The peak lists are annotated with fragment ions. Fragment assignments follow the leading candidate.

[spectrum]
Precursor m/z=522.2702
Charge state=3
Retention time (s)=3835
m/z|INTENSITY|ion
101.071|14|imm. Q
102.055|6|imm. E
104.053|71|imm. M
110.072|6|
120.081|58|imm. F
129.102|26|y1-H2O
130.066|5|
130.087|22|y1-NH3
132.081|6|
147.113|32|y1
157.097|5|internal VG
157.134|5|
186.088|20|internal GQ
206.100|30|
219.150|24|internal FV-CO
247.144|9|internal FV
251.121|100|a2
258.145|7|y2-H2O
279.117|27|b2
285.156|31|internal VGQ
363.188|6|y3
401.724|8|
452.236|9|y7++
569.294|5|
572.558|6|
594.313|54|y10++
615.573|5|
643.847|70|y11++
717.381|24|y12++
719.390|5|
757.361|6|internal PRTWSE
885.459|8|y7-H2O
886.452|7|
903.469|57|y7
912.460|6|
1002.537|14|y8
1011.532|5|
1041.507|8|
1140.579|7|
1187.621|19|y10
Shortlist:
* MFVGQVPRTWSEK (0.99)
Molecular formula: C71H109N19O19S
Explained intensity: 86%
Bond coverage: 7 of 12
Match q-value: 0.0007
Residues the ladder does not order: G4-Q5, P7-W10, S11-E12

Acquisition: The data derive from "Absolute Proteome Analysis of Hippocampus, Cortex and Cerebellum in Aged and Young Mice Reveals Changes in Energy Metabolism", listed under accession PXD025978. Sampled organism(s): Mus musculus. Experimental condition: strain: C57BL/10J; extract: SDS lysate, MED FASP LysC and trypsin digest. Proteolysis was carried out with trypsin. The measurements used Q Exactive HF as the mass spectrometer and HCD for fragmentation.